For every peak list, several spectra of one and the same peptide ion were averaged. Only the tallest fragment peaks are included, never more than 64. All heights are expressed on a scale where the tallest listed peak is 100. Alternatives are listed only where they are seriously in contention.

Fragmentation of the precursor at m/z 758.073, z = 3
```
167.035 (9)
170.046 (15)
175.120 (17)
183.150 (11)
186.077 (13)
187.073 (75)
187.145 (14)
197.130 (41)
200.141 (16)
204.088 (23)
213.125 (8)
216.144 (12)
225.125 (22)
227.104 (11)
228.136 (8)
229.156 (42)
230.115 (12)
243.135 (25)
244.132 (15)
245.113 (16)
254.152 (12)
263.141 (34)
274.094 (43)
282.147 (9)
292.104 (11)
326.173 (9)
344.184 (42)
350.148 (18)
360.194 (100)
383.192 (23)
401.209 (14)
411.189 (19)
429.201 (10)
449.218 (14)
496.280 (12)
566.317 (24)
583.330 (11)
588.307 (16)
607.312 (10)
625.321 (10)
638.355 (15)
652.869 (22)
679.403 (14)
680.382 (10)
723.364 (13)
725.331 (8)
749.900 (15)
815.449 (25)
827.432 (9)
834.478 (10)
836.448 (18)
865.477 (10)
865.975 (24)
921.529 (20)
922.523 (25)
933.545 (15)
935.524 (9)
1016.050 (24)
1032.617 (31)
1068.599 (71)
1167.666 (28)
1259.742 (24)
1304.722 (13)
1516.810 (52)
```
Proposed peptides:
#1 EIGEITLPDHVFELIFMLR (0.99)
Modified residues: none; Formula: C106H166N24O29S; Backbone bonds with an ion: 12 of 18; From protein: Regulatory ATPase RavA (ravA, P31473); Protein positions: 218-236; Order taken from the database: E1-I2, G3-E4, P8-D9, E13-L14, F16-L18
Ions assigned: y8 = 1068.599, y12 = 1516.810, EIT internal = 344.184, y9 = 1167.666, b2 = 243.135, y13^2 = 815.449, y15^2 = 922.523, y4 = 566.317, y14^2 = 865.975, y10^2 = 652.869, b2-H2O = 225.125, y7 = 921.529, b4-H2O = 411.189, PDH internal = 350.148, y1 = 175.120, y12-H2O^2 = 749.900, y5 = 679.403, a4 = 401.209, PDHV internal = 449.218, y10 = 1304.722, b4 = 429.201, b6-H2O = 625.321, b3-H2O = 282.147, LPD internal = 326.173, PDHVFE internal = 725.331

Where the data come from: Species sampled: Escherichia coli. Fragmentation technique: HCD.